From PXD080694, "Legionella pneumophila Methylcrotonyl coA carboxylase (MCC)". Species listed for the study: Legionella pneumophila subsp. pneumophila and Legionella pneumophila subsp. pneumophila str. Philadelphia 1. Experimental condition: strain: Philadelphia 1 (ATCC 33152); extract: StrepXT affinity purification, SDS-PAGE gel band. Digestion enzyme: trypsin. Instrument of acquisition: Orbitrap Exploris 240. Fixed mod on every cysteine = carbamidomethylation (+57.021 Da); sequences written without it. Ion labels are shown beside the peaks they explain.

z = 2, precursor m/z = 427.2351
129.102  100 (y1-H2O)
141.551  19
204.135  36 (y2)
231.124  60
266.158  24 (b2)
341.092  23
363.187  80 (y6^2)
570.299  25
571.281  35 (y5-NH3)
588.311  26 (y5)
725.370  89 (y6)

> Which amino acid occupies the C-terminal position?
It is lysine (K).

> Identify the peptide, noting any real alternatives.
KHQQQGK 95%

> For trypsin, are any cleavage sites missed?
After K1; 1 in total.

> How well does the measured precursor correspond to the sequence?
Calculated m/z 427.2356 implies an error of -1.1 ppm.

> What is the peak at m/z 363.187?
It is y6^2 at m/z 363.187: the last 6 residues (HQQQGK), charge 2+.